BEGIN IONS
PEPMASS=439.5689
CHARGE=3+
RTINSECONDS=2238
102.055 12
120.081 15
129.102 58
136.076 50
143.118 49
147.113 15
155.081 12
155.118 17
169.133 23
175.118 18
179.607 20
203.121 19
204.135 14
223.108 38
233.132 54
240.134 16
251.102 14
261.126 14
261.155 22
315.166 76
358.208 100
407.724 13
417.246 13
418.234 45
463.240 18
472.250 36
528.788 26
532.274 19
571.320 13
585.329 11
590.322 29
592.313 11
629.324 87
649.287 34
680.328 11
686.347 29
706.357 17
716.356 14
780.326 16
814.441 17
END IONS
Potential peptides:
1. M[+15.9949]LLEKDVNPGGK - secure, 99%
Chemical formula: C56H97N15O19S | Bonds covered: 11 of 11 | Taxon: Homo sapiens | Order taken from the database: none
Fragment matches:
102.06,imm(E)
129.10,y1-H2O
147.11,y1
179.61,y4 2+
204.14,y2
233.13,a2
261.13,b2
261.16,y3
315.17,y9 3+
358.21,y4
407.72,y8 2+
418.23,p-CH4SO 3+
463.24,y9-H2O 2+
472.25,y5
528.79,y10 2+
571.32,y6
585.33,y11 2+
686.35,y7
814.44,y8

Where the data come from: Source species: Homo sapiens. Experimental condition: strain: HEK293T; material: cells. These are HCD spectra.